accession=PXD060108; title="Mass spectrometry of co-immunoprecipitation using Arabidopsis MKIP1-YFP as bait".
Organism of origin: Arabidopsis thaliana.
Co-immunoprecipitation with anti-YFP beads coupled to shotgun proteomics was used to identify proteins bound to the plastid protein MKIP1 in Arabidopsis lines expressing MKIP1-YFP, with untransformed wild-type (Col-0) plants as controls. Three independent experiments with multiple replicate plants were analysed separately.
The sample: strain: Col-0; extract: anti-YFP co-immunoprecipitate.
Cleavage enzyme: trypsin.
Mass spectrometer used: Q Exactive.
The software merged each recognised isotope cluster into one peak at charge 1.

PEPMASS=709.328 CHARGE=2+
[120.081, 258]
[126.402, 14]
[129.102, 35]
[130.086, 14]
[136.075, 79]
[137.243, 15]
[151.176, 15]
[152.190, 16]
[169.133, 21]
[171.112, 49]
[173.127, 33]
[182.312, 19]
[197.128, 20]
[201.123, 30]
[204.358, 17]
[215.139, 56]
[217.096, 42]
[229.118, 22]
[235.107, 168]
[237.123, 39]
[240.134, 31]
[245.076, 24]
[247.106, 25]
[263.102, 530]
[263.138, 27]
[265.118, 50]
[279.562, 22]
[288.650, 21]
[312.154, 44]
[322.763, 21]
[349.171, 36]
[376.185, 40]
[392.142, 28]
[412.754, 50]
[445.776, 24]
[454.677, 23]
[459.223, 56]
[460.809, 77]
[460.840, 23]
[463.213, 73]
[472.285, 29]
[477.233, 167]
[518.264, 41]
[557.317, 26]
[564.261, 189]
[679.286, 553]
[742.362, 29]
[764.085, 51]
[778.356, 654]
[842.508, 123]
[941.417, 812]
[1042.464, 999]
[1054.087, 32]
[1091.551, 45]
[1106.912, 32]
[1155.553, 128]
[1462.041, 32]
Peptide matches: {"FDITYVDTNSDK": 0.99}
Modifications: none
Calculated monoisotopic mass: 1416.6409 Da
Intensity explained: 83%
Cleavages seen: 8 of 11
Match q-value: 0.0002
Peak labels:
120.08: F immonium
129.10: y1-H2O
130.09: y1-NH3
136.08: Y immonium
197.13: internal IT-H2O
201.12: internal DI-CO
215.14: internal IT
229.12: internal DI
235.11: a2
237.12: internal TY-CO
247.11: internal TY-H2O
263.10: b2
263.14: internal YV
265.12: internal TY
349.17: y3
376.19: b3
459.22: b4-H2O
463.21: y4
477.23: b4
564.26: y5
679.29: y6
778.36: y7
941.42: y8
1042.46: y9
1155.55: y10